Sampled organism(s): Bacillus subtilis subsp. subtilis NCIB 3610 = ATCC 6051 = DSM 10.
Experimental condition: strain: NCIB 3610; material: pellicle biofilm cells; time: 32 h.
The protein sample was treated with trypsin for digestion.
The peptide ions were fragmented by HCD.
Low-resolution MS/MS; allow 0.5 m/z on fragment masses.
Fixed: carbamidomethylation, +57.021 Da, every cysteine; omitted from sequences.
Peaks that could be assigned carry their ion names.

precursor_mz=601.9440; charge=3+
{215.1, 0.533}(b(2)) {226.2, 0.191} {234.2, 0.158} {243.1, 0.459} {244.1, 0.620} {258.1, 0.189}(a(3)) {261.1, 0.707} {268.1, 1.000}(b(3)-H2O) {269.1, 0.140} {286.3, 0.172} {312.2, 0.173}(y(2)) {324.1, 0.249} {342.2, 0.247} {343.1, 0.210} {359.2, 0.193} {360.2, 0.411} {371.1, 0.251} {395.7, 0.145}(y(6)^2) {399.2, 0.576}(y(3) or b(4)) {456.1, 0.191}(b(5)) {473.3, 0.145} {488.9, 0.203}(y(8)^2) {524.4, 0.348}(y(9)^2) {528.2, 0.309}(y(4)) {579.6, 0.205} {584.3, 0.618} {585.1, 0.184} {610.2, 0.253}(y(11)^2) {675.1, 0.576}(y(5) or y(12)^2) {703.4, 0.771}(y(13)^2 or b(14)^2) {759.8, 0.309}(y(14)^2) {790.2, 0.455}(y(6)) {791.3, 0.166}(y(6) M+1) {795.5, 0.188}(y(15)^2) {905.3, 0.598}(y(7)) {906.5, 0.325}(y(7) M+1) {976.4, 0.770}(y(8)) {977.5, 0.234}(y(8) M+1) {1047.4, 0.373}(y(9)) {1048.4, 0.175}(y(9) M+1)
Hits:
1. LTAIGEGDAADDFESHR (prob. 0.99)
Molecular formula: C75H114N22O30 | Theoretical neutral mass: 1802.8071 Da | Precursor error: +1.7 ppm | Explained intensity: 63% | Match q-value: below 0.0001 | Organism: Bacillus subtilis | Residues whose order the peaks leave open: L1-T2, I4-G5, G7-D8, D12-F13, E14-S15, H16-R17